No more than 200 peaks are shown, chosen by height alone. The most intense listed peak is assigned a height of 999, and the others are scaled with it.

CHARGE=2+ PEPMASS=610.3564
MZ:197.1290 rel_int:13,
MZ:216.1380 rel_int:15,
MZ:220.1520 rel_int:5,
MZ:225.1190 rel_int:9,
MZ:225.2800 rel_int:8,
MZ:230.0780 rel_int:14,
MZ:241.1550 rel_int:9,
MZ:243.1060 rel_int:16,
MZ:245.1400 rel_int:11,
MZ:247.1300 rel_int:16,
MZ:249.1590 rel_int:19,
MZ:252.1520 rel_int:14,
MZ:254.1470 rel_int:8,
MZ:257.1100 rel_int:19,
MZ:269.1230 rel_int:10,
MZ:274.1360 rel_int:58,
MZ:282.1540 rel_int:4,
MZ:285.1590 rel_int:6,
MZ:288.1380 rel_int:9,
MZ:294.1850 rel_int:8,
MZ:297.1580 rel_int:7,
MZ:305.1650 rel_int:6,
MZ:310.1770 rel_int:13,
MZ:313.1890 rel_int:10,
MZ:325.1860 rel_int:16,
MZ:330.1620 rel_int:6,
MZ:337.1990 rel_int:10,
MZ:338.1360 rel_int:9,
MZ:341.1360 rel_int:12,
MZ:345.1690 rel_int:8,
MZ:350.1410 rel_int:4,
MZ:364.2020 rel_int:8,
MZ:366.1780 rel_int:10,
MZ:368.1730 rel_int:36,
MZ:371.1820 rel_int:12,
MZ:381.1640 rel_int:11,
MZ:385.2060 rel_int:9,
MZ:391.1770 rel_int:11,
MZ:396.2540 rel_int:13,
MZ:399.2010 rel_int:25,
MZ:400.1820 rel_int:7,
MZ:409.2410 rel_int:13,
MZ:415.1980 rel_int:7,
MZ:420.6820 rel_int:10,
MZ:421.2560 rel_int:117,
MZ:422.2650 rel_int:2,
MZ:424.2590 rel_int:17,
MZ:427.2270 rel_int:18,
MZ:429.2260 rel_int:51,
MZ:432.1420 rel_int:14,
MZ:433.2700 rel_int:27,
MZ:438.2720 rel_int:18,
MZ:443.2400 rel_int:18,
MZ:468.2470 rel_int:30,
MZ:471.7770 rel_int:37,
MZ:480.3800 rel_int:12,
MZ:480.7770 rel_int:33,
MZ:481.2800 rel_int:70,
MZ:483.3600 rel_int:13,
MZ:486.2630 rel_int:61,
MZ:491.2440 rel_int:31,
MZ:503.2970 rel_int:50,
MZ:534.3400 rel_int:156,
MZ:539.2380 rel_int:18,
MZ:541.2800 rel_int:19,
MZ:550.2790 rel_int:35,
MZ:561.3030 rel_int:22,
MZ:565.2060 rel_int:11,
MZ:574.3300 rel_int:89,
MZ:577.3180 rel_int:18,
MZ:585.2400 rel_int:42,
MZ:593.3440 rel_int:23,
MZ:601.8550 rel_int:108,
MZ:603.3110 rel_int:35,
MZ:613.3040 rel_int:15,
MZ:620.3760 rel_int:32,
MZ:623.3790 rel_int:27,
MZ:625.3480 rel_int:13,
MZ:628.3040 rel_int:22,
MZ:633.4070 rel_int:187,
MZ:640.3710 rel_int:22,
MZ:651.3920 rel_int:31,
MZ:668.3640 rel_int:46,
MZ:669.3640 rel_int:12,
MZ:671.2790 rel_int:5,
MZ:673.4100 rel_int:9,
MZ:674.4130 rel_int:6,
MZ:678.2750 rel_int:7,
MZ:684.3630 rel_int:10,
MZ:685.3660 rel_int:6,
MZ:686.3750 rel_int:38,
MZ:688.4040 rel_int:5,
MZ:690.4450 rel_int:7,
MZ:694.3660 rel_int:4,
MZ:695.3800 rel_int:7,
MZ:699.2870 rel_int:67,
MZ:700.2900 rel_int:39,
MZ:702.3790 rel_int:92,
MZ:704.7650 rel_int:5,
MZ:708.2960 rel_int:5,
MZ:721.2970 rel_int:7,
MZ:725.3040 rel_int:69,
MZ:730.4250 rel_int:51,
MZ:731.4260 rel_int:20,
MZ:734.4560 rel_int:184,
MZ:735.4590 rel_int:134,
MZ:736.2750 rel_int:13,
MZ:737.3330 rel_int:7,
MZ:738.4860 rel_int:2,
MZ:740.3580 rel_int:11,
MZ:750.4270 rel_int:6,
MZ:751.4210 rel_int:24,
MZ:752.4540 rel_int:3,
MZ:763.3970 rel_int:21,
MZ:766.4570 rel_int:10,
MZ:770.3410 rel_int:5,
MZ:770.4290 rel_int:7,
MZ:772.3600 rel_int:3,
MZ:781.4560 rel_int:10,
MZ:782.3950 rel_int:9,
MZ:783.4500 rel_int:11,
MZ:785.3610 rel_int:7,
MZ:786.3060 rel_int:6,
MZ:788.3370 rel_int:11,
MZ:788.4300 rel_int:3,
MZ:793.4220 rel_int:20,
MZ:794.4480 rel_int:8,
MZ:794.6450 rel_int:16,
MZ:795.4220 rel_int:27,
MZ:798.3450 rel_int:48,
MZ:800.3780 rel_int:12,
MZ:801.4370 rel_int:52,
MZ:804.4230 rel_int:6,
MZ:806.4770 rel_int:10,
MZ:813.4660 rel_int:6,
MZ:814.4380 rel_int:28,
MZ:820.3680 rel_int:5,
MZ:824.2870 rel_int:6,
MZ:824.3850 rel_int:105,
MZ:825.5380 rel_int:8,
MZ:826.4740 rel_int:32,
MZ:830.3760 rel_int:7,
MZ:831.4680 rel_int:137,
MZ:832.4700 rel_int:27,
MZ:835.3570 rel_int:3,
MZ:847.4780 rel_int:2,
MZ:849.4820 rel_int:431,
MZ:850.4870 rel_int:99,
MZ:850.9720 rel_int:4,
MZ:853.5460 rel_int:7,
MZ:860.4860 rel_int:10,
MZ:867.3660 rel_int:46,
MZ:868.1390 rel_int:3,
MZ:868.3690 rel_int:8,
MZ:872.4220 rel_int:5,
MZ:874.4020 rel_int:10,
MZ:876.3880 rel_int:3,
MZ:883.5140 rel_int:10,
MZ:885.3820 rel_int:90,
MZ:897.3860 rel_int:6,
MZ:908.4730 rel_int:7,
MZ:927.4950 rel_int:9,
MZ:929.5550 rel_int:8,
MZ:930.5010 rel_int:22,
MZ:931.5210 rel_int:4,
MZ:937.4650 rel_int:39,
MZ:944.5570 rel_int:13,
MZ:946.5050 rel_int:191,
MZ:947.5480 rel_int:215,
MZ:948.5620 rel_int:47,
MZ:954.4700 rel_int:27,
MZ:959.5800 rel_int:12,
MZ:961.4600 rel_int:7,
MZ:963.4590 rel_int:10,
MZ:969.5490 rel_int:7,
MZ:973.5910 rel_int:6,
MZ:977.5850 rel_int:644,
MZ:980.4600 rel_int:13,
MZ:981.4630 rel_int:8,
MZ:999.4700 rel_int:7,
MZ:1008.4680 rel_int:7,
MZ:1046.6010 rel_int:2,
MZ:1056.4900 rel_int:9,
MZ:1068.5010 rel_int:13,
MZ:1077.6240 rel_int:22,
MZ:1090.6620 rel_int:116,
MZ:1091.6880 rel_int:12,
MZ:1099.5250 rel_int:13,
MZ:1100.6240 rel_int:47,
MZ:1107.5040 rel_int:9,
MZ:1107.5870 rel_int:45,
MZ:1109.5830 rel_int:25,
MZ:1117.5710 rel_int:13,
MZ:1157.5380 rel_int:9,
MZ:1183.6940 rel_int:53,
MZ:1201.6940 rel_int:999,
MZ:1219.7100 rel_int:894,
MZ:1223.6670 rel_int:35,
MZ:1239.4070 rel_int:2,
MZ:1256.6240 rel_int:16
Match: ELKDTVLFVR
Probability correct: 99%
Lower-ranked matches: -
Mods: none
Molecular formula: C56H94N14O16
Monoisotopic mass: 1218.6972 Da
Mass error: +0.8 ppm
Bond coverage: 7 of 9
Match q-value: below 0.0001
From protein: DNA mismatch repair protein MutS (mutS, A5FJ63)
Position in protein: 758-767
Species: Flavobacterium johnsoniae
Neutral mass: 1218.698 Da
Residues the ladder does not order: F8-R10
Marked peaks: 421.2560 = y3 | 534.3400 = y4 | 633.4070 = y5 | 734.4560 = y6 | 849.4820 = y7 | 977.5850 = y8 | 1090.6620 = y9 | 686.3750 = b6 | 831.4680 = y7-H2O | 480.7770 = y8-NH3²⁺ | 468.2470 = b4-H2O | 668.3640 = b6-H2O | 1219.7100 = p | 669.3640 = b6-H2O isotope | 735.4590 = y6 isotope | 832.4700 = y7-H2O isotope | 850.4870 = y7 isotope
Apparently also in the isolation window: HNFGENVSLTGVAGGTIR, charge 3, m/z 610.31; its peaks: 503.2970 = y5 | 574.3300 = y6 | 585.2400 = b5 | 699.2870 = b6 | 730.4250 = y8 | 885.3820 = b8 | 944.5570 = y10

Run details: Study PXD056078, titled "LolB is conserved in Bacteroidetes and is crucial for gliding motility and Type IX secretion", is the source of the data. The sample material stems from Flavobacterium johnsoniae. The digestion used trypsin. The mass spectrometer was timsTOF Pro.